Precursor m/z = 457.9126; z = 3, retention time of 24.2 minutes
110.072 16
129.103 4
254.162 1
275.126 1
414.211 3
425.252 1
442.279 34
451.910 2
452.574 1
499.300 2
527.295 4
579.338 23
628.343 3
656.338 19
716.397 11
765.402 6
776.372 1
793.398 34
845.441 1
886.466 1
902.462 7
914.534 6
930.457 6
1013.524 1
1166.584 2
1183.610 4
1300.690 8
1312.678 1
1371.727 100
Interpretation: REQIEHHPRVA (very strong)
Mods: none
Formula: C58H94N22O17
Calculated monoisotopic mass: 1370.7167 Da
Precursor error: -0.6 ppm
Intensity explained: 92%
Protein match: Kinesin-like protein KIF15 (KIF15, Q9NS87)
Position in protein: 501-511
Taxon: Homo sapiens
Measured neutral mass: 1370.716 Da
Fragment assignments: immonium H at 110.072, internal-PR at 254.162, internal-HH at 275.126, b3 at 414.211, y4-NH3 at 425.252, y4 at 442.279, p-H2O+++ at 451.910, a4 at 499.300, b4 at 527.295, y5 at 579.338, a5 at 628.343, b5 at 656.338, y6 at 716.397, a6 at 765.402, b6-NH3 at 776.372, b6 at 793.398, y7 at 845.441, a7 at 902.462, b7 at 930.457, b9-NH3 at 1166.584, b9 at 1183.610, p at 1371.727

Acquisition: Species sampled: Homo sapiens. Sample details: strain: HCT116; material: colon cancer cells. Protease digestion: not performed. Instrument for these spectra: Orbitrap Fusion Lumos.